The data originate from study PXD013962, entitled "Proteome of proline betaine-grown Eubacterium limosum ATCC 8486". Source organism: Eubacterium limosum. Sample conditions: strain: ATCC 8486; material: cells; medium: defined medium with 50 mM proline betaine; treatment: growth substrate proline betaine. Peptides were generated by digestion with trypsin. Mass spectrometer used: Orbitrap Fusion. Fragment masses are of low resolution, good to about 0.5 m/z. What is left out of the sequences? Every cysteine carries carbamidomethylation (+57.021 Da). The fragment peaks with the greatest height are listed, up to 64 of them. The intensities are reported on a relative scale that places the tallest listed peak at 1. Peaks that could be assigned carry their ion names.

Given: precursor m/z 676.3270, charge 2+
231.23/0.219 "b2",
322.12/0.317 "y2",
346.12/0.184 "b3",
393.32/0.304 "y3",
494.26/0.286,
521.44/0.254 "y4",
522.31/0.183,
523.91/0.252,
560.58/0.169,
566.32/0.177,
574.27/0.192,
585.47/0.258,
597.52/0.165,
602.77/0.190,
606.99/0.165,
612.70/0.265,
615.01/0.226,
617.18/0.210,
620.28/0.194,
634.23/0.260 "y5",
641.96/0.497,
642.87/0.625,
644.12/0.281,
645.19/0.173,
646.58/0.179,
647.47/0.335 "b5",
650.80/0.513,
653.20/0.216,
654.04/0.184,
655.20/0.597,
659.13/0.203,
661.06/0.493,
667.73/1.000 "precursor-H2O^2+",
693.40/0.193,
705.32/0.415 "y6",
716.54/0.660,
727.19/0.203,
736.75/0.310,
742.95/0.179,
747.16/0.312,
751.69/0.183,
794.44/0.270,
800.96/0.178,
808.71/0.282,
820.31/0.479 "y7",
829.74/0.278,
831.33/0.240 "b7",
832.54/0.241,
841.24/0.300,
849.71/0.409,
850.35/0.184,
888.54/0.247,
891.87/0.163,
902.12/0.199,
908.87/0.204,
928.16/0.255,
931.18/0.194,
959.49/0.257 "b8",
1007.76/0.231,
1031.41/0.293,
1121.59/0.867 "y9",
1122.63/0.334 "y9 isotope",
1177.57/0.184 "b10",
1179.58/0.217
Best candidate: MVDWDAIQAFR
Estimated probability: 0.99
PTMs: none | Molecular formula: C61H90N16O17S | Theoretical neutral mass: 1350.6391 Da | Backbone bonds with an ion: 9 of 10 | Source protein: Pyruvate:ferredoxin oxidoreductase (nifJ, A0AAC9W427) | Organism: Eubacterium limosum | Order taken from the database: M1-V2